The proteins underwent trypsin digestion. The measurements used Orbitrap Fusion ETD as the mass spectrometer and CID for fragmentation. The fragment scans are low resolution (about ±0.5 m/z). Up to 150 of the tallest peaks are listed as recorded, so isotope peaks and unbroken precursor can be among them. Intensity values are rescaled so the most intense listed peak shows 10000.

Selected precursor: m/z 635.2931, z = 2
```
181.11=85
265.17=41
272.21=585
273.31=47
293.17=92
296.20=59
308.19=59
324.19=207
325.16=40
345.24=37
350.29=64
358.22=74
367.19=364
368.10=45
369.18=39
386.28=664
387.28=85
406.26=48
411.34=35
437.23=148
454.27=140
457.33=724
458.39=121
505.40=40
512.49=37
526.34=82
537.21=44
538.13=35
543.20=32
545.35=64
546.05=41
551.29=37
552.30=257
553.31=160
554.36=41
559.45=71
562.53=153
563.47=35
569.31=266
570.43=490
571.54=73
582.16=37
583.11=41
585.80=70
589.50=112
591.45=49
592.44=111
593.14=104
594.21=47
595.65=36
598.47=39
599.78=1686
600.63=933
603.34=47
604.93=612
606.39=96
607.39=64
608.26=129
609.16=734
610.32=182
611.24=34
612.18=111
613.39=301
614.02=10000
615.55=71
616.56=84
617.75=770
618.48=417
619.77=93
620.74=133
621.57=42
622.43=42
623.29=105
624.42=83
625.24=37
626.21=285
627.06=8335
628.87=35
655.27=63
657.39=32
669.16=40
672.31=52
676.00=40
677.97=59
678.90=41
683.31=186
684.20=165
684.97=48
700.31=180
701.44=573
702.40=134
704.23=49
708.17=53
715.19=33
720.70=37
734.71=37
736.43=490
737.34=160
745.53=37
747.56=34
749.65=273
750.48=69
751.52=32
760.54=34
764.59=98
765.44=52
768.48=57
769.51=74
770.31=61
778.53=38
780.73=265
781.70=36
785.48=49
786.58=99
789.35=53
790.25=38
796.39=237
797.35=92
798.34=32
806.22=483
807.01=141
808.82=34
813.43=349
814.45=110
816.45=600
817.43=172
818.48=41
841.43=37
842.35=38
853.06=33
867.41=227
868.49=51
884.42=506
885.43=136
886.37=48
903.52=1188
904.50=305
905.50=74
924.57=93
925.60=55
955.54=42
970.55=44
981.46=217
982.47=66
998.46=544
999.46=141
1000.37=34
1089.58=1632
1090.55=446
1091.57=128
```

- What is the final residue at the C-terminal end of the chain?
  Arginine, symbol R.

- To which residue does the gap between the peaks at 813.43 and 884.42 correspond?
  Spacing 70.99 -> alanine (A), residue mass 71.04.

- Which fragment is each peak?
  y2 +PR (272.21); y3 +N (386.28); y4 +A (457.33); y5 +L (570.43); y6 +M (701.44); y7 +D (816.45); y8 +S (903.52); y9 +W (1089.58); b2 +(carb)-HW (367.19); b4 +SD (569.31); b6 +ML (813.43); b7 +A (884.42); b8 +N (998.46); b6-NH3 (796.39); b7-NH3 (867.41); b8-NH3 (981.46); b2 isotope (368.10); y3 isotope (387.28); y4 isotope (458.39); y5 isotope (571.54); y6 isotope (702.40); b6-NH3 isotope (797.35); b6 isotope (814.45); y7 isotope (817.43); b7-NH3 isotope (868.49); b7 isotope (885.43); y8 isotope (904.50); b8-NH3 isotope (982.47); b8 isotope (999.46); y9 isotope (1090.55)

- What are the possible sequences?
  1) (carb)-HWSDMLANPR (good, 90%)

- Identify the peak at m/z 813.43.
  Identity of m/z 813.43: b6 - the first 6 residues (HWSDML), charge 1+.

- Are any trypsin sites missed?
  The peptide contains none.